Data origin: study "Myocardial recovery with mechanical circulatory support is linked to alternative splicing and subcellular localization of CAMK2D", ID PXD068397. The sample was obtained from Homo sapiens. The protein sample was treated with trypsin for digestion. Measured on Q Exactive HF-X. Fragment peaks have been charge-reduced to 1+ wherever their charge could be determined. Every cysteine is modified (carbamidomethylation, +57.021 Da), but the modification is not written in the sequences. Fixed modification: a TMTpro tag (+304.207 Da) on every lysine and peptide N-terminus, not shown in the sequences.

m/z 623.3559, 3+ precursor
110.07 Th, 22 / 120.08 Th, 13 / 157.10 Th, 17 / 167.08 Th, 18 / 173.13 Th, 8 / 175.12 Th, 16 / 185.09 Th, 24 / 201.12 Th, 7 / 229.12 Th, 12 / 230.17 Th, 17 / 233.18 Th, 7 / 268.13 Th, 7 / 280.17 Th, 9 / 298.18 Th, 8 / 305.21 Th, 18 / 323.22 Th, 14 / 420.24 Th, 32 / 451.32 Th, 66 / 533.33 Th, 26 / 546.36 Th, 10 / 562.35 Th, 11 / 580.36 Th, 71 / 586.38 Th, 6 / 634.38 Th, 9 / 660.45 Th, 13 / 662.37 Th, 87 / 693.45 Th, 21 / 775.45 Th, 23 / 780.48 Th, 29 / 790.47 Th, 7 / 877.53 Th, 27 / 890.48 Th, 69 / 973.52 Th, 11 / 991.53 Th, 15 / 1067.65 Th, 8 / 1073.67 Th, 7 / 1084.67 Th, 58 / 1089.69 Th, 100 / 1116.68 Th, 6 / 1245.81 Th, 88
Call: DLELDTPSIEK
Assignment confidence: 0.99
Elemental formula: C70[13C]14H140N14[15N]4O28; Calculated mass: 1867.0436 Da; Explained intensity: 61%; Organism: Homo sapiens; Observed mass: 1867.046 Da
Peak annotations:
662.37 b3
580.36 y2
890.48 b5
451.32 y1
420.24 b1
780.48 y4
877.53 y5
533.33 b2
185.09 int PS
775.45 b4
693.45 y3
167.08 int PS-H2O
305.21 tag ion
157.10 int PS-CO
991.53 b6
229.12 int LD
562.35 y2-H2O
973.52 b6-H2O
280.17 int PSI-H2O
634.38 a3
298.18 int PSI
173.13 int SI-CO
201.12 int SI